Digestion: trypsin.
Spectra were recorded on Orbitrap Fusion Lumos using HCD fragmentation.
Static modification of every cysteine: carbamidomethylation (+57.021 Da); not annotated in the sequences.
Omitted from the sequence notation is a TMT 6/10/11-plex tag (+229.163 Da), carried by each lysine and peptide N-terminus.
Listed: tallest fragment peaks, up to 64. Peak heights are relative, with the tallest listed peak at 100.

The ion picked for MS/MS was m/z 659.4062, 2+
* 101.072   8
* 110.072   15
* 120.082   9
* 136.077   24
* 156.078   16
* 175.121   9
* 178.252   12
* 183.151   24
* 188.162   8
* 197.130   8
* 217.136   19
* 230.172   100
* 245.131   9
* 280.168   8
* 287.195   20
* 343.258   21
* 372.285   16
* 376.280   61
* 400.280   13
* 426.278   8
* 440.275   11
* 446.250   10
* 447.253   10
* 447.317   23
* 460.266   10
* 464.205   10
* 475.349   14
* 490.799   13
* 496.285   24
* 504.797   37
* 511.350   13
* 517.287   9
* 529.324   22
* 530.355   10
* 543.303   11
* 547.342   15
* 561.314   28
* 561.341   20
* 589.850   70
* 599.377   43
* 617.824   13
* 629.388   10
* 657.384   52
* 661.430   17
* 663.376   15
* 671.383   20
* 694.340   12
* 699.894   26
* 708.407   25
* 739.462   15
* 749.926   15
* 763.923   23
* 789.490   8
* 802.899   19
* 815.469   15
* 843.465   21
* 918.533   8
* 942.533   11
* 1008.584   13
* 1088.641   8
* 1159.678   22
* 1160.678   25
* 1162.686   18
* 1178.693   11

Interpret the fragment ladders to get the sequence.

The precursor ion at m/z 659.4062 carries charge 2+, so its neutral mass is 1316.798 Da.

y ions, from the C-terminus, starting at water plus a proton (19.018):
y1 376.280: +357.262 = K(+229.16)
y2 475.349: +99.069 = V
y3 661.430: +186.081 = W
y4 789.490: +128.060 = Q
y5 918.533: +129.043 = E
Remainder from the last y ion to MH+: 399.27 = a gap that fits A + V, or G + L/I, after taking off the terminal +229.16 (order open)

Start at 1.007 (a proton) and follow the b series from the N-terminus:
b1 287.195: +286.188 = G with the terminal +229.16
b2 400.280: +113.085 = L/I
b3 529.324: +129.044 = E
b4 657.384: +128.060 = Q
b5 843.465: +186.081 = W
b6 942.533: +99.068 = V
MH+ - H2O - last b ion: 357.26 = K(+229.16)

GIEQWVK is the matched peptide, and its calculated mass is 1316.786 Da. The mass differences alone cannot distinguish L from I.

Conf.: firm
Interpreted peaks: imm. Q at 101.072, intact tag at 230.172, b1 at 287.195, a2 at 372.285, y1 at 376.280, b2 at 400.280, y2 at 475.349, b3 at 529.324, a4 at 629.388, b4 at 657.384, y3 at 661.430, y4 at 789.490, a5 at 815.469, b5 at 843.465, y5 at 918.533, b6 at 942.533